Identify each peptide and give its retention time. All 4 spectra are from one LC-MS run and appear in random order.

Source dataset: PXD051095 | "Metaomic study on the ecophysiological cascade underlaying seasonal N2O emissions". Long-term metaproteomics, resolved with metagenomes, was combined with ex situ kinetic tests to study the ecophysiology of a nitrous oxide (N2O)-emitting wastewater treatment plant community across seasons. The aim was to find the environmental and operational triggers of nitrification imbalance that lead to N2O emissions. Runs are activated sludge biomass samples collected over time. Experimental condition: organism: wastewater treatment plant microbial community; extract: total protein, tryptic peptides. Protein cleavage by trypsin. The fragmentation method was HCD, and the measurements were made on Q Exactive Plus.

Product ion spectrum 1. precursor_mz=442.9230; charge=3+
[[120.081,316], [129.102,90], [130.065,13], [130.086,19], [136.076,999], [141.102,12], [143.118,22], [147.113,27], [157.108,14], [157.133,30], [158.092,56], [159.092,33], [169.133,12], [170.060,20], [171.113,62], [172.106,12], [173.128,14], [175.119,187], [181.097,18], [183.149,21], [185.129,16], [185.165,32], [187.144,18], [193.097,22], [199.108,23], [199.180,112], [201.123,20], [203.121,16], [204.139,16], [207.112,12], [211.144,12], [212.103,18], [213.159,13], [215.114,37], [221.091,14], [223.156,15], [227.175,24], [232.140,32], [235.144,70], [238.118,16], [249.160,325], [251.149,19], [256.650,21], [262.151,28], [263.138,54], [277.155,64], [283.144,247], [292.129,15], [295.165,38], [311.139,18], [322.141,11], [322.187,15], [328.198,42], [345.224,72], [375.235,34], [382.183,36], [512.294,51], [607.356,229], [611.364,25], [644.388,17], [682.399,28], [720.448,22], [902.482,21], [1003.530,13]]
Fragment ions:
175.119 y1
262.151 y2
375.235 y3
512.294 y4
256.650 y4²⁺
611.364 y5
682.399 y6
902.482 y8
1003.530 y9
227.175 b2
157.108 y1-H2O
158.092 y1-NH3
199.180 a2
143.118 int(AV-CO)
171.113 int(AV)
173.128 int(IS-CO)
181.097 int(PT-H2O)
183.149 int(LP-CO)
193.097 int(GY-CO)
199.108 int(PT)
201.123 int(IS)
211.144 int(LP)
221.091 int(GY)
223.156 int(HI-CO)
251.149 int(HI)
292.129 int(GYA)
322.141 int(TGY)
136.076 imm. Y
First choice: ILPTGYAVHISR
How sure: almost certain, 99%
RT (min): 48.8

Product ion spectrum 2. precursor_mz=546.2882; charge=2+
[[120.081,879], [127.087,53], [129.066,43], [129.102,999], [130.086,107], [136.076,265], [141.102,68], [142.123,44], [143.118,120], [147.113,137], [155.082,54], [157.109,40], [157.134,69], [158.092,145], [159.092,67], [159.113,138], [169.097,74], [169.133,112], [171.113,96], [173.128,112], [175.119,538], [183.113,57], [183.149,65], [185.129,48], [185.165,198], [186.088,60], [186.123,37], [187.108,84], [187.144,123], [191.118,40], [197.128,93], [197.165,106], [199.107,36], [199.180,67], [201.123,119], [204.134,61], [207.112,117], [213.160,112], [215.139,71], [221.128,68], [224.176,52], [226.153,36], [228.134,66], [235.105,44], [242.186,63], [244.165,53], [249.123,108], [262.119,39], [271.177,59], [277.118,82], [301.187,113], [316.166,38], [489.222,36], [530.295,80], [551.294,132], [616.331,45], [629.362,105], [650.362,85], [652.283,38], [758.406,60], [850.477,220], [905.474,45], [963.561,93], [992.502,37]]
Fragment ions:
147.113 y1
244.165 y2
301.187 y3
530.295 y5
629.362 y6
758.406 y7
905.474 y8
992.502 y9
187.108 b2
129.102 y1-H2O
130.086 y1-NH3
226.153 y2-H2O
169.097 b2-H2O
316.166 b3-H2O
159.113 a2
120.081 imm. F
First choice: VSFEVTQGPK
How sure: almost certain, 99%
RT (min): 37.8

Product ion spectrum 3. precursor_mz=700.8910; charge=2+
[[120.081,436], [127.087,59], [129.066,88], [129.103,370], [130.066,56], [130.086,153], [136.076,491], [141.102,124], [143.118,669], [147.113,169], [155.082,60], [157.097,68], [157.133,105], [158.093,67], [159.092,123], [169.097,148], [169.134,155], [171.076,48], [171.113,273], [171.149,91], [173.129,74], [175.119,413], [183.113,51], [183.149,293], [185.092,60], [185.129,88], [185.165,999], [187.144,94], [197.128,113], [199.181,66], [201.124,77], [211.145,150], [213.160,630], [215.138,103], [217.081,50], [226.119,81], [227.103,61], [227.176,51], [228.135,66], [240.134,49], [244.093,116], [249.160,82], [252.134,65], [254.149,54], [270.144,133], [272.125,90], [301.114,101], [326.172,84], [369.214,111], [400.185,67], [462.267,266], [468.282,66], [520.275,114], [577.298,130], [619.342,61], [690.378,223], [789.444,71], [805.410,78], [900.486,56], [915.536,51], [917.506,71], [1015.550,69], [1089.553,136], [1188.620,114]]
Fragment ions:
175.119 y1
462.267 y4
577.298 y5
690.378 y6
789.444 y7
917.506 y8
1089.553 y10
1188.620 y11
213.160 b2
158.093 y1-NH3
900.486 y8-NH3
185.165 a2
272.125 int(VGD)
301.114 int(GDQ)
400.185 int(VGDQ)
First choice: IVVGDQVLDTSVR
How sure: almost certain, 99%
RT (min): 67.6

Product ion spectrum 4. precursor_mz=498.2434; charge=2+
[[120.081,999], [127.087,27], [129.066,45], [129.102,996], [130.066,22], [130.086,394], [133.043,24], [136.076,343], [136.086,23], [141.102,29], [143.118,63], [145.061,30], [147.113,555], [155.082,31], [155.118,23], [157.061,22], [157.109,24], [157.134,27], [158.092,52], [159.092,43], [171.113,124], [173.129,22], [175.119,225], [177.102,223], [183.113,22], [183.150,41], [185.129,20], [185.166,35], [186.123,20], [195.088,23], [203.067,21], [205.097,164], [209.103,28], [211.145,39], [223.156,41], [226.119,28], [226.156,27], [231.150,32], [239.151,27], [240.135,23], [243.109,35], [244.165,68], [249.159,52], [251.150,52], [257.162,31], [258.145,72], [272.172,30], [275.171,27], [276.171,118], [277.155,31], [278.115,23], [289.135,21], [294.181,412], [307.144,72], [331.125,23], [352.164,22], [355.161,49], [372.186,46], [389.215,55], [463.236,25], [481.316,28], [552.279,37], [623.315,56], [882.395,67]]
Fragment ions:
147.113 y1
275.171 y2
389.215 y3
552.279 y4
623.315 y5
882.395 y8
171.113 b2
258.145 b3
129.102 y1-H2O
130.086 y1-NH3
257.162 y2-H2O
372.186 y3-NH3
240.135 b3-H2O
355.161 b4-H2O
143.118 a2
331.125 int(GSDA)
136.076 imm. Y
First choice: IGSDAYNQK
How sure: almost certain, 99%
RT (min): 5.9